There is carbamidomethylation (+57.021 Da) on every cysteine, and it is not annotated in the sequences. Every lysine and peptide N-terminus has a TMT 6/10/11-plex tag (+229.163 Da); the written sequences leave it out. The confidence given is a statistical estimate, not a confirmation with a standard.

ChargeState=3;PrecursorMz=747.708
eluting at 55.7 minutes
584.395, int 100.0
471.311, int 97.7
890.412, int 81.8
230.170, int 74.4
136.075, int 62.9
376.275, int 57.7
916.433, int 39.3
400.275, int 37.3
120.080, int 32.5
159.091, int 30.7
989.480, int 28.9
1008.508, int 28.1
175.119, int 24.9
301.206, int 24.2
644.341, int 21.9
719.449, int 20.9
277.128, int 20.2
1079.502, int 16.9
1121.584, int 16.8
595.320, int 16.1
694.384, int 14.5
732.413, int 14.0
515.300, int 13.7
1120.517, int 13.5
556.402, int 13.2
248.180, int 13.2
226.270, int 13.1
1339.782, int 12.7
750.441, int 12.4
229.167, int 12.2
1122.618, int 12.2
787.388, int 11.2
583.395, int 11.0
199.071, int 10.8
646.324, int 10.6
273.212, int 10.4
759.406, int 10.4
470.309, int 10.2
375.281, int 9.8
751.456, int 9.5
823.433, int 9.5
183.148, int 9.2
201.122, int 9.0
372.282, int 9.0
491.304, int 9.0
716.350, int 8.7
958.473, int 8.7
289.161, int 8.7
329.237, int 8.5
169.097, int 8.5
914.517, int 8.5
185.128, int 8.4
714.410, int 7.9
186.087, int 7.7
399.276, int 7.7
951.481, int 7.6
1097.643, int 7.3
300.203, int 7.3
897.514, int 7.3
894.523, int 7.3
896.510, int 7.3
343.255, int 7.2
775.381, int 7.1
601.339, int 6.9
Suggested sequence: VADEMDVMLGQEVGYSIR
Match confidence: very strong
Modified residues: only the fixed ones
Molecular formula: C93[13C]4H158N23[15N]O32S2
Matched intensity: 38%
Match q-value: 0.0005
Protein match: ATP-dependent RNA helicase DHX15 (DHX15, O43143)
Position in protein: 205-222
Precursor neutral mass: 2240.102 Da
Interpreted peaks:
imm(Y) 136.075
y1 175.119
tag ion 230.170
y5-H2O^2 289.161
b1 329.237
a2 372.282
b2 400.275
b3 515.300
y5 595.320
b4 644.341
y6 694.384
b5 775.381
y7 823.433
b6 890.412
y8 951.481
b7 989.480
y9 1008.508
b8 1120.517
y10 1121.584

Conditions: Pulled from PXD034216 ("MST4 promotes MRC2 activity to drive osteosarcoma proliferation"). Source organism: Homo sapiens. Sample details: strain: SaOS-2; material: osteosarcoma cells; tmt mix: MST4 overexpression and empty vector control, three replicates each. Proteolysis was carried out with trypsin. Instrument: Orbitrap Fusion; fragmentation: HCD.